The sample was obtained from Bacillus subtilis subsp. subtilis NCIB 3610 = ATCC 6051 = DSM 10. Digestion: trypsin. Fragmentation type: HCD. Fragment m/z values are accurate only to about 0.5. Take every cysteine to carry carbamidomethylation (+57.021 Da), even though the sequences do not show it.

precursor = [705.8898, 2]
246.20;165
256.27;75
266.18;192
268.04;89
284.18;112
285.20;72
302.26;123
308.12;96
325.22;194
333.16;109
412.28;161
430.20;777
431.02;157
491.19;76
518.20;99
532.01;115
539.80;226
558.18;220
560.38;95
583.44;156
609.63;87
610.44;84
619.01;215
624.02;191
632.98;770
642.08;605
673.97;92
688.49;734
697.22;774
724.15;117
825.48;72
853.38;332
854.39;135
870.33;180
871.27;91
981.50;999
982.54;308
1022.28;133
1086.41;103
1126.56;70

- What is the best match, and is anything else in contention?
  * KREFYEKPSVK - 99%

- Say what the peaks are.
  246.20 y2; 268.04 b2-NH3; 285.20 b2; 333.16 y3; 412.28 y4-H2O; 430.20 y4; 431.02 y4 M+1; 491.19 b7²⁺; 539.80 b8²⁺; 558.18 y5; 583.44 b9²⁺; 632.98 b10²⁺ or y10-H2O²⁺; 642.08 y10²⁺; 697.22 p-H2O²⁺; 825.48 a6; 853.38 b6; 854.39 b6 M+1; 981.50 b7; 982.54 b7 M+1; 1126.56 y9

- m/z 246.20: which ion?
  The peak at m/z 246.20 is y2: the last 2 residues (VK), charge 1+.

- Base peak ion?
  For m/z 981.50, the assignment is b7: the first 7 residues (KREFYEK), charge 1+.

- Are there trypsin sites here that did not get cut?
  It contains 2, located after K1 and R2.